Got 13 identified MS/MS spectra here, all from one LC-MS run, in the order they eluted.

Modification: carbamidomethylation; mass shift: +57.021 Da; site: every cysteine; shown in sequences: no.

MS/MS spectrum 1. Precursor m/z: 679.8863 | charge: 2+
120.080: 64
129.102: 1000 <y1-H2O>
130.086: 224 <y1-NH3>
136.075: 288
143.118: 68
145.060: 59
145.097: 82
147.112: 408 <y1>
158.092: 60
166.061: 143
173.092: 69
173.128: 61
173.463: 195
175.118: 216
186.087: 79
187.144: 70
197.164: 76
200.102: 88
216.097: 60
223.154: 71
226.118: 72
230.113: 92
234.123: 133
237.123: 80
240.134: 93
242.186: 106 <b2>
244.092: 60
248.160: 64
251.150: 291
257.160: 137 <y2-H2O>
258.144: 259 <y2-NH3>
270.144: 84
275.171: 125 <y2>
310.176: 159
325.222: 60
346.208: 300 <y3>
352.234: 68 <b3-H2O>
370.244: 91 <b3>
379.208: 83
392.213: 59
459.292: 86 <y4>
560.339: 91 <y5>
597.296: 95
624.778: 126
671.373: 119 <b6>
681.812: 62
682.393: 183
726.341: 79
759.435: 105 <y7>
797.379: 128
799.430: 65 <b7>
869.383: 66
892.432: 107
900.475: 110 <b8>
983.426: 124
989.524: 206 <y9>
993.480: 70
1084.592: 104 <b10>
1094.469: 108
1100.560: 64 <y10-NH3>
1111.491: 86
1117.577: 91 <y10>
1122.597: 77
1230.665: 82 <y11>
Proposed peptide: KLQTEAQTIAQK
Certainty: 99%

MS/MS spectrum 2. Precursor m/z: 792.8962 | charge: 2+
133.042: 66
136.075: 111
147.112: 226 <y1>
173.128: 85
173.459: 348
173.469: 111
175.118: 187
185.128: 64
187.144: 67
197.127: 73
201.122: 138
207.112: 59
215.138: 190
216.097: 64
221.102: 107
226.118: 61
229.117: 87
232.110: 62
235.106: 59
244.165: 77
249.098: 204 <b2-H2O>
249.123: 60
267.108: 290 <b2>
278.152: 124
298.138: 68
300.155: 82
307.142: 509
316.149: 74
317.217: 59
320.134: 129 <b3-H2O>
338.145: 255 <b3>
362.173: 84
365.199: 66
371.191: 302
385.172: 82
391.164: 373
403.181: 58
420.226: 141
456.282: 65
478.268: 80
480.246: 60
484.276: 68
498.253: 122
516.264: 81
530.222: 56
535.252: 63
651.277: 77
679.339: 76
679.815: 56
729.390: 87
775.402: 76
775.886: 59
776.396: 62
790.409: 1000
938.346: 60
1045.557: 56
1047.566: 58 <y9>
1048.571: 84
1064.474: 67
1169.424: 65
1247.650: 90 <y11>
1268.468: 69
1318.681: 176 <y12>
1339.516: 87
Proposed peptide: EHAAETSTEQQLIK
Certainty: 90%

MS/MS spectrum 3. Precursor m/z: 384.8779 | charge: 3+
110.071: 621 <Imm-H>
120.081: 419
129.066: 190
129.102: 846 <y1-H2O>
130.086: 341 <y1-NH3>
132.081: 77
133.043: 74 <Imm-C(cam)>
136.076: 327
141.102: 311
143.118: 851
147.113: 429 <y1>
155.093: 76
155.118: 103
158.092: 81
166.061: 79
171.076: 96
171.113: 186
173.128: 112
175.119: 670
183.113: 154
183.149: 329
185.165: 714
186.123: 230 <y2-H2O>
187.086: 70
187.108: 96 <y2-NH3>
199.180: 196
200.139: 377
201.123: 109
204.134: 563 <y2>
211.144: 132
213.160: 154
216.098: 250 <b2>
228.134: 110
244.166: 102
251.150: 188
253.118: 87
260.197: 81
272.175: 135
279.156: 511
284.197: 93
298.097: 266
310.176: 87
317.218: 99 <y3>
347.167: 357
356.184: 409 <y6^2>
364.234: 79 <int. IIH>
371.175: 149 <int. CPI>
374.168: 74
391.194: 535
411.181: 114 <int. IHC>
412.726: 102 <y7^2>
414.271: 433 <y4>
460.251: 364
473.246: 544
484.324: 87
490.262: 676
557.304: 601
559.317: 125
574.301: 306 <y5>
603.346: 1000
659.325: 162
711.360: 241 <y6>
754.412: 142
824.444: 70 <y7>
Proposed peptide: TNIIHCPIGK
Certainty: 99%

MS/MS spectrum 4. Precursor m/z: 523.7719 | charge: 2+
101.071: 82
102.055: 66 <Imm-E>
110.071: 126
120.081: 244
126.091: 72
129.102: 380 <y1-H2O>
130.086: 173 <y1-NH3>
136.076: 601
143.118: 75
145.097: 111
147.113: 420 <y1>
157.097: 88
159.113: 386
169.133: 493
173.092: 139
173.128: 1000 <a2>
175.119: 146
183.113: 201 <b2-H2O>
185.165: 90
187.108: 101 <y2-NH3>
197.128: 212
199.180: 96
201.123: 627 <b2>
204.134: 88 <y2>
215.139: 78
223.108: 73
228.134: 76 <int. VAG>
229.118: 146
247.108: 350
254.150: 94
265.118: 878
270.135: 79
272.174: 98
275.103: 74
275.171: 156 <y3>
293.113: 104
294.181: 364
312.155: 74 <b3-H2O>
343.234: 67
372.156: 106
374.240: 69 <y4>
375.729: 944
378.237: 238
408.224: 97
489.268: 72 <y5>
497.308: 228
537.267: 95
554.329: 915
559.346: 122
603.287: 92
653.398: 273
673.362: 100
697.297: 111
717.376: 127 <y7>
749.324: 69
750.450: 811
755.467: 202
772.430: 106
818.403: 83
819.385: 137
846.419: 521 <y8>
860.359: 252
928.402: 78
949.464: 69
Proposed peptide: TVEDIDVAGK
Certainty: 99%

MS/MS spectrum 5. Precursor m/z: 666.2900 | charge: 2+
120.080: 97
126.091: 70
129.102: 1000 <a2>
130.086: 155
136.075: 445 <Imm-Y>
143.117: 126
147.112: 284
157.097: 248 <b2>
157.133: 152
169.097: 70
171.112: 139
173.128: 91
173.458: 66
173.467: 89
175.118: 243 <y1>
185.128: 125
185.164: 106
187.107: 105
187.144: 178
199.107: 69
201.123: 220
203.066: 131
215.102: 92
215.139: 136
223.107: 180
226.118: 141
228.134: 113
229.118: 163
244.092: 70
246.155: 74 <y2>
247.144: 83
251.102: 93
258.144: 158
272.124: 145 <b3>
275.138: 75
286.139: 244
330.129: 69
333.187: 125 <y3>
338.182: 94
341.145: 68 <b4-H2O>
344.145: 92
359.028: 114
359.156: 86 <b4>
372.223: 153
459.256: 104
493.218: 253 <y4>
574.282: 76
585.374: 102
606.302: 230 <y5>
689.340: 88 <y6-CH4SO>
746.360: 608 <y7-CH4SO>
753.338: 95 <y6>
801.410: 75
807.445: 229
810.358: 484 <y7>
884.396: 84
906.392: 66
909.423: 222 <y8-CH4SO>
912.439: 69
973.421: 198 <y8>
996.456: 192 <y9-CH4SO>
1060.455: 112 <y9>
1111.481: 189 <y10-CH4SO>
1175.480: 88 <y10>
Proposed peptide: GVDSYGM(+15.99)ICSAR
Certainty: 99%

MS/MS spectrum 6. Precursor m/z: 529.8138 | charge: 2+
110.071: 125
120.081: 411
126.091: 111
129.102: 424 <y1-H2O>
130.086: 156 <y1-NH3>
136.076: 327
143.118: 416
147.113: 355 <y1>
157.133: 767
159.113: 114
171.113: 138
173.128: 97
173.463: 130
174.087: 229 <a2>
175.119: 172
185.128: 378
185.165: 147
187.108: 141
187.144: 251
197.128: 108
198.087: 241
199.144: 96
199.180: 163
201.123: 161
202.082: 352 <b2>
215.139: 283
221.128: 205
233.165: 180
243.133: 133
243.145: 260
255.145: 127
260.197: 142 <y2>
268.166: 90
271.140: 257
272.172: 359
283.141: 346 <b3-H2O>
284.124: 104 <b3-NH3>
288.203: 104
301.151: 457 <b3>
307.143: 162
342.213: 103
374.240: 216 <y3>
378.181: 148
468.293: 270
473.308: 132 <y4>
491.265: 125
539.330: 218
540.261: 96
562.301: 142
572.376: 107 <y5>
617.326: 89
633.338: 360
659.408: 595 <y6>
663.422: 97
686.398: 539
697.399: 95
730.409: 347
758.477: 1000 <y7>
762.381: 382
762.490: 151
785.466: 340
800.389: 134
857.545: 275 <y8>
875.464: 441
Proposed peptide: NSVVSVVNLK
Certainty: 99%

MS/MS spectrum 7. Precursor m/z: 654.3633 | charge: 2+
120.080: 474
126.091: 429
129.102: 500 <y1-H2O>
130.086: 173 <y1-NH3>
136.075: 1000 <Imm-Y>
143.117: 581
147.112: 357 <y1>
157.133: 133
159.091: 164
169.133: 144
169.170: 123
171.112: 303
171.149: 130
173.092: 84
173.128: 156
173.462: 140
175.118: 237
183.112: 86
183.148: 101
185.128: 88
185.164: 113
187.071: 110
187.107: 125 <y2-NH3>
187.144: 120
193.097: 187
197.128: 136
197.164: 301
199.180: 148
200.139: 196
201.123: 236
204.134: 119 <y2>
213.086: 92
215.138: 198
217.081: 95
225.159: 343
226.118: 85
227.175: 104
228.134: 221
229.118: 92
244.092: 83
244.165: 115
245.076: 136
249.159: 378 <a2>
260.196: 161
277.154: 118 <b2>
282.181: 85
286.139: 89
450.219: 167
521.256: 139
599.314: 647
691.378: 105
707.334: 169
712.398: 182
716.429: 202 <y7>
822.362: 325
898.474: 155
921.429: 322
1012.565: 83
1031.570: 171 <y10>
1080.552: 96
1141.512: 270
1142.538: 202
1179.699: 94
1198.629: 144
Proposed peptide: LYDTVTGIQLGK
Certainty: 90%

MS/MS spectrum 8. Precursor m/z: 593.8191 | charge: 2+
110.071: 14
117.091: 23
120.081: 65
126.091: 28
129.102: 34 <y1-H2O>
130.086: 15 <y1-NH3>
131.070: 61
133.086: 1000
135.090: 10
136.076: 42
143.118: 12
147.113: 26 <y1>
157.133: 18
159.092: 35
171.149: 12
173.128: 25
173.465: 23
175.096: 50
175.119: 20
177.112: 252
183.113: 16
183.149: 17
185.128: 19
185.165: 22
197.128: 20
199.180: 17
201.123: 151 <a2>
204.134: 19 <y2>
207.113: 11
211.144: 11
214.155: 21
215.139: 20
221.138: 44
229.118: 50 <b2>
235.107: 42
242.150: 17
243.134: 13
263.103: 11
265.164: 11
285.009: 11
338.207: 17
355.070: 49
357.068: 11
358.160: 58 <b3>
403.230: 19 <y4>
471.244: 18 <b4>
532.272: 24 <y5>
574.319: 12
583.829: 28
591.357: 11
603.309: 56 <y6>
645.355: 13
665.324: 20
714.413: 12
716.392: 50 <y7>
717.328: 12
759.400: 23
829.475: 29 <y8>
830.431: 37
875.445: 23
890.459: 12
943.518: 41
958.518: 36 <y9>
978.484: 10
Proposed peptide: DIELLAEAQGK
Certainty: 99%

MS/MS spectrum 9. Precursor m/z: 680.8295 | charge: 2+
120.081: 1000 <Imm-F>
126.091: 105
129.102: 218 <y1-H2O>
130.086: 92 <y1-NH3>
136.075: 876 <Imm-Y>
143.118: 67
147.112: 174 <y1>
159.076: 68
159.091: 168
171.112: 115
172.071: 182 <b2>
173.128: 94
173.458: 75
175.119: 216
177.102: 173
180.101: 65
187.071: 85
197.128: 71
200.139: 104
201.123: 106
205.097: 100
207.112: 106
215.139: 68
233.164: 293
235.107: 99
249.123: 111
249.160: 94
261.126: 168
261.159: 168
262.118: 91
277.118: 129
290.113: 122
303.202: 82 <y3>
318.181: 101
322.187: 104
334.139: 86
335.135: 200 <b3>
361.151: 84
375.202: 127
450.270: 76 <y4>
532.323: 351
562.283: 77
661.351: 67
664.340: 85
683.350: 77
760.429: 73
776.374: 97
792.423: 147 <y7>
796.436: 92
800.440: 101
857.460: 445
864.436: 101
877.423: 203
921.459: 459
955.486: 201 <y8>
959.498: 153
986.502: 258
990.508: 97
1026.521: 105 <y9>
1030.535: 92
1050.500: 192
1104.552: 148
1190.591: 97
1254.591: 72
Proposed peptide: GNYAYLDNFGVK
Certainty: 99%

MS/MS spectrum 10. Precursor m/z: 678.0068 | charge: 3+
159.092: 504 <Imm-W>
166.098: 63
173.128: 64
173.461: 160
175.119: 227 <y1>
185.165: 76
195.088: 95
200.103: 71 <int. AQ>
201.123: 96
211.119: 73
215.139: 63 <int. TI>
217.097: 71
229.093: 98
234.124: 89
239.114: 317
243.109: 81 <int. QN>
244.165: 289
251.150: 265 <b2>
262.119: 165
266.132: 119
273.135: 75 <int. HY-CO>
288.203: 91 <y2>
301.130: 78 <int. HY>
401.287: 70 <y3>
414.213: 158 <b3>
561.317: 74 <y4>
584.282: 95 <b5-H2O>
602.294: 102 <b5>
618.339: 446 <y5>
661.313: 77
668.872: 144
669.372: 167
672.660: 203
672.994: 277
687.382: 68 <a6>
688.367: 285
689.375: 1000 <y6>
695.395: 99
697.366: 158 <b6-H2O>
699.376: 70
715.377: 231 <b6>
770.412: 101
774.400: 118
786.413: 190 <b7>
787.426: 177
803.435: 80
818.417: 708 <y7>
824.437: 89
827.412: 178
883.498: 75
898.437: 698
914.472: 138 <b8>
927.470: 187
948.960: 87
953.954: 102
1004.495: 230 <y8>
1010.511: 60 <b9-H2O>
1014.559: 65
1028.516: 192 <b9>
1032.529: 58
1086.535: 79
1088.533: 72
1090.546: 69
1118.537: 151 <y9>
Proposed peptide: LHYSTIAQNWEAGCIIR
Certainty: 99%

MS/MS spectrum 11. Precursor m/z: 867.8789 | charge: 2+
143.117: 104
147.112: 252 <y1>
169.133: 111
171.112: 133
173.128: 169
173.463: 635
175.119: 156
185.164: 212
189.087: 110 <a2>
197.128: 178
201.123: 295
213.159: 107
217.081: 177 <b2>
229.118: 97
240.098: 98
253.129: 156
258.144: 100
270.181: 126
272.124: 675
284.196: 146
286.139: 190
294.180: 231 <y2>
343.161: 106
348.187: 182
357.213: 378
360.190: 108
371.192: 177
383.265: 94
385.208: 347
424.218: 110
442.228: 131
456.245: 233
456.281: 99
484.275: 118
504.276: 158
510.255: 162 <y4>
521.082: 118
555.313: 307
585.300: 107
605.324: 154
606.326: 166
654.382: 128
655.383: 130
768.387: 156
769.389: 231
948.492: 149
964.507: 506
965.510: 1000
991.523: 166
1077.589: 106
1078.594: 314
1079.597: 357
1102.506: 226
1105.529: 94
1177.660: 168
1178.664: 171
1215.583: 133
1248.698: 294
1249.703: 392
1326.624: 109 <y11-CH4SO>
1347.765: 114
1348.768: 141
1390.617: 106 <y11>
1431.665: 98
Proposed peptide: SEQSFEQM(+15.99)LEESFK
Certainty: 90%

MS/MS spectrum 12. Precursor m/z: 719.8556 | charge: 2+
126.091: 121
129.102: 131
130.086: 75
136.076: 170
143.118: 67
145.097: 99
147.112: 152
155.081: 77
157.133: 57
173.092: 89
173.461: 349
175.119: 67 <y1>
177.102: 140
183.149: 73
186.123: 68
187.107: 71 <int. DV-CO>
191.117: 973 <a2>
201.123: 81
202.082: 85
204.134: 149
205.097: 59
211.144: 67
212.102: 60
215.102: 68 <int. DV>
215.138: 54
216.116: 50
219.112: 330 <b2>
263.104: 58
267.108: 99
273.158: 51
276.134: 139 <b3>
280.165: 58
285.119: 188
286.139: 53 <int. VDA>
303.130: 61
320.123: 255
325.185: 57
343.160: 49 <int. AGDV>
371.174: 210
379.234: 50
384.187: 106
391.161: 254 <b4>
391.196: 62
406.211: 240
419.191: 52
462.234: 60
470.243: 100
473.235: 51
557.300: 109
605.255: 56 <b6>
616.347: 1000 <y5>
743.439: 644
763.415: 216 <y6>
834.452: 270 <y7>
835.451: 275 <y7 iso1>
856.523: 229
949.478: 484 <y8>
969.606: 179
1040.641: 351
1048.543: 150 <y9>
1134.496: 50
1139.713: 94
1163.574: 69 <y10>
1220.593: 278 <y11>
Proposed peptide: FAGDVDAFVGERR
Certainty: 99%

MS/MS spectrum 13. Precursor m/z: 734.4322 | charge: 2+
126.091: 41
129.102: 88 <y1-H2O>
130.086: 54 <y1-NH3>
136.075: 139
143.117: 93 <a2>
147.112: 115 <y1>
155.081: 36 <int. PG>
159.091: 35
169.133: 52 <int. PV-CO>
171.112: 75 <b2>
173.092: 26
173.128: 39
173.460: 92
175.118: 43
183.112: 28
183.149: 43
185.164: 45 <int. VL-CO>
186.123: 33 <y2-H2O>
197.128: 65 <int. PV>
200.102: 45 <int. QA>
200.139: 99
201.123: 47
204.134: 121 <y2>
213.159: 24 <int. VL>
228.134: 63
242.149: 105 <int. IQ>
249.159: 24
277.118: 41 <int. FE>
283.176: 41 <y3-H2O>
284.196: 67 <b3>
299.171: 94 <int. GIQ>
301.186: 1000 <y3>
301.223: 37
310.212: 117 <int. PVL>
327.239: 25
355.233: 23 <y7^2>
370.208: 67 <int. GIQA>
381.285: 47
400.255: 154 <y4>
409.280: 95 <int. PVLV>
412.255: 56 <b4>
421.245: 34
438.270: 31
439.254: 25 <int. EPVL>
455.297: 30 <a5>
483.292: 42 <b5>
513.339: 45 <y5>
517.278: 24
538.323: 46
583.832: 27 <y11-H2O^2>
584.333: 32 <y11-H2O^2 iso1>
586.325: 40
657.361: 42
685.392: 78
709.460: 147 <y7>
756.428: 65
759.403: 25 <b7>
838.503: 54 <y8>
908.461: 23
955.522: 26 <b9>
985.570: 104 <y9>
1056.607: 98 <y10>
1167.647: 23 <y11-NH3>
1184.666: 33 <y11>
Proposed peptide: LGIQAFEPVLVPGK
Certainty: 99%

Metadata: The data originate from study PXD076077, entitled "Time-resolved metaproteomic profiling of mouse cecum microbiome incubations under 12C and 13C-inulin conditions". Mouse cecal microbial communities were incubated anaerobically in diluted medium with inulin, either unlabeled or uniformly 13C-labeled, to trace substrate assimilation into proteins by proteomic stable isotope probing. Samples were taken over a 24-hour time course (0–24 h) with biological replicates and analysed by label-free metaproteomics. The digesting enzyme was trypsin. Fragmentation was carried out by HCD, with Orbitrap Fusion as the instrument.